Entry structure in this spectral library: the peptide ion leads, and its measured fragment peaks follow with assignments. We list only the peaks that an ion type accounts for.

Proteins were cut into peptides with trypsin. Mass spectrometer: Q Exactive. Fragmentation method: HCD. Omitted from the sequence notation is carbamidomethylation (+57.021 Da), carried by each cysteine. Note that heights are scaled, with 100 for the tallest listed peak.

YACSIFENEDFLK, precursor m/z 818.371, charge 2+
120.081 28 imm F
129.102 25 y1-H2O
130.086 29 y1-NH3
133.043 74 imm C(cam)
136.076 77 imm Y
147.113 56 y1
201.123 32 int. SI
207.113 65 a2
235.108 45 b2
395.139 19 b3
407.266 21 y3
765.381 25 y6
894.422 28 y7
1041.487 100 y8
1154.567 36 y9
1241.600 42 y10
Reliability: 0.99

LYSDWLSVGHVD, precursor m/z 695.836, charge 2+
110.072 10 imm H
136.076 100 imm Y
159.092 16 imm W
195.088 17 int. GH
237.134 8 int. HV
249.160 86 a2
277.155 22 b2
294.156 17 int. VGH
366.129 6 int. YSD
370.172 21 y3
381.187 15 int. SVGH
389.144 13 int. SDW
427.194 36 y4
502.230 7 int. SDWL
526.262 12 y5
595.282 5 y6-H2O
613.294 33 y6
726.381 18 y7
912.456 12 y8
1027.491 8 y9
1114.518 36 y10
Reliability: 0.99

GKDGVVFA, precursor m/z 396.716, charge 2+
120.081 100 imm F
169.097 2 b2-NH3
186.123 6 b2
237.123 22 y2
244.130 2 int. KD
272.124 13 int. DGV
301.152 5 b3
358.172 2 b4
371.194 4 int. DGVV
400.217 3 int. KDGV
429.245 3 a5
457.242 8 b5
528.316 9 a6
538.297 4 b6-H2O
556.307 10 b6
Reliability: 0.95

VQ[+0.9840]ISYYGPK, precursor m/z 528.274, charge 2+
129.102 9 y1-H2O
136.076 23 imm Y
147.113 7 y1
155.082 5 int. GP
201.123 82 a2
211.108 4 b2-H2O
223.107 5 int. SY-CO
226.155 8 y2-H2O
229.118 57 b2
244.165 28 y2
251.103 3 int. SY
301.187 54 y3
342.200 4 b3
464.252 34 y4
627.315 19 y5
714.347 77 y6
809.419 5 y7-H2O
827.431 100 y7
938.455 10 y8-H2O
939.446 4 y8-NH3
956.472 33 y8
Reliability: 0.99

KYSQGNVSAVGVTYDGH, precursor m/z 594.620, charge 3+
110.071 26 imm H
129.103 69 int. VG-CO
136.075 12 imm Y
156.077 74 y1
157.096 10 int. VG
213.099 81 y2
328.125 56 y3
415.196 19 y8-H2O++
423.708 13 b8-H2O++
491.188 53 y4
564.288 11 b5
592.236 99 y5
661.291 11 b6-NH3
678.320 32 b6
691.299 19 y6
730.315 18 y7-H2O
748.325 100 y7
777.387 26 b7
829.386 11 y8-H2O
846.407 20 b8-H2O
847.398 30 y8
864.414 12 b8
917.448 13 b9-H2O
918.436 26 y9
935.460 71 b9
1091.543 19 b11
Reliability: 0.99